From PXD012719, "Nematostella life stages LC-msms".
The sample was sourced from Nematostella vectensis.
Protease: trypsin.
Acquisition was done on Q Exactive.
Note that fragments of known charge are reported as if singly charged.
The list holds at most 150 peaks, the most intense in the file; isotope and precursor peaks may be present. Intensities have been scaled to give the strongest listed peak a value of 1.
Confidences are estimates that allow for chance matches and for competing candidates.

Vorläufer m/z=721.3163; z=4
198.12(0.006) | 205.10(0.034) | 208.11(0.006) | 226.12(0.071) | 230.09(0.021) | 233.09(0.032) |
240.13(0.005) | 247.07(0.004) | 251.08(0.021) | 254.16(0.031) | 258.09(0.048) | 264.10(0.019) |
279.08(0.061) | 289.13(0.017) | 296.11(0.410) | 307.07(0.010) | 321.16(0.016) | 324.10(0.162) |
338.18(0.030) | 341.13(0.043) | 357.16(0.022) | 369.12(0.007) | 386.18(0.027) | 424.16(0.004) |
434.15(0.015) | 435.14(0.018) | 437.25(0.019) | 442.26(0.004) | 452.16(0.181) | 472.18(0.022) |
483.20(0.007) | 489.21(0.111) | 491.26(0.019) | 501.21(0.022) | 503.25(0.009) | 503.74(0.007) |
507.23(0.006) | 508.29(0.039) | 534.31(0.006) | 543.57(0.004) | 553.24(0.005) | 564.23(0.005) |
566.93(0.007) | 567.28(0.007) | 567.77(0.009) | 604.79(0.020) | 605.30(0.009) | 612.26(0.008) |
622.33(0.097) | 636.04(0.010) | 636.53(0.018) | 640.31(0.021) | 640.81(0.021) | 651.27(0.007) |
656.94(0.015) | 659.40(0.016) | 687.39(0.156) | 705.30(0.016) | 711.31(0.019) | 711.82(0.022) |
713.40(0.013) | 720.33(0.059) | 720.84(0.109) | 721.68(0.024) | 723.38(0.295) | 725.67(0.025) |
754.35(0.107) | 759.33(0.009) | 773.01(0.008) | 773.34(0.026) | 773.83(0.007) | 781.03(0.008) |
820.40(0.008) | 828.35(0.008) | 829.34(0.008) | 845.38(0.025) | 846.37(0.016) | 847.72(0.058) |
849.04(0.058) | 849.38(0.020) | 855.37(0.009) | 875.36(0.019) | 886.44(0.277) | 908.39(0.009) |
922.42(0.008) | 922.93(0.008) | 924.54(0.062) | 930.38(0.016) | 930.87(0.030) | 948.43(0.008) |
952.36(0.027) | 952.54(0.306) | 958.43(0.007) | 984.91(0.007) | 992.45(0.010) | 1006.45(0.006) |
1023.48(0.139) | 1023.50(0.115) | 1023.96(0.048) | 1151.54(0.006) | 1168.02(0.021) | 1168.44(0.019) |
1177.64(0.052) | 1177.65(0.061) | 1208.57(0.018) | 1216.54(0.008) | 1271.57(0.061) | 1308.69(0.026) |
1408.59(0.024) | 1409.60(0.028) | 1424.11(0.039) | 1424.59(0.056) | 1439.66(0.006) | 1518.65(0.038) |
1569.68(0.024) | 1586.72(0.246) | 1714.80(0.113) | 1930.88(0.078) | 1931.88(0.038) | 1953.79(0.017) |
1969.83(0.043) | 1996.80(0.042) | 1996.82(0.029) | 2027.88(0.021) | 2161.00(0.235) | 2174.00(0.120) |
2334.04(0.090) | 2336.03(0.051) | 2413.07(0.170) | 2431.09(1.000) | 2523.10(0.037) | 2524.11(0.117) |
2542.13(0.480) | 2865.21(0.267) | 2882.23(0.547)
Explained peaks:
338.18	y2 +YR
437.25	y3 +V
508.29	y4 +A
622.33	y5 +N
723.38	y6 +T
886.44	y7 +Y
1023.50	y8 +H
1151.54	y9 +Q
1208.57	y10 +G
604.79	y10 2+
640.31	y11 2+ +A
1439.66	y12 +C[+57.0215]
1586.72	y13 +F
1714.80	y14 +K
922.42	y15 2+ +E
1930.88	y16 +S
2174.00	y18 +KD
2334.04	y19 +C[+57.0215]
2431.09	y20 +P
324.10	b2 +C[+57.0215]Y
452.16	b3 +Q
952.36	b7
1168.44	b9 +SE
930.38	b15 2+
1996.82	b16 +H
321.16	y2-NH3
491.26	y4-NH3
605.30	y5-NH3
503.25	y8-H2O 2+
503.74	y8-NH3 2+
567.28	y9-H2O 2+
567.77	y9-NH3 2+
711.82	y12-NH3 2+
1569.68	y13-NH3
2027.88	y17-H2O
2413.07	y20-H2O
2542.13	y21-NH3
1271.57	y21-NH3 2+
434.15	b3-H2O
435.14	b3-NH3
296.11	a2
424.16	a3
2882.23	parent
198.12	int(QP-CO)
226.12	int(QP)
230.09	int(PC[+57.0215]-CO)
258.09	int(PC[+57.0215])
289.13	int(C[+57.0215]K)
386.18	int(PC[+57.0215]K)
501.21	int(PC[+57.0215]KD)
640.81	y11 2+ isotope
922.93	y15 2+ isotope
930.87	b15 2+ isotope
1931.88	y16 isotope
Top hit: C[+57.0215]YQPC[+57.0215]KDSEKFC[+57.0215]AGQHYTNAVYR (prob. 99%)
Modifications: carbamidomethylation on C1, carbamidomethylation on C5 and carbamidomethylation on C12
Share of listed intensity explained: 62%
From protein: Uncharacterized protein (NEMVEDRAFT_v1g243529, A7S8B2)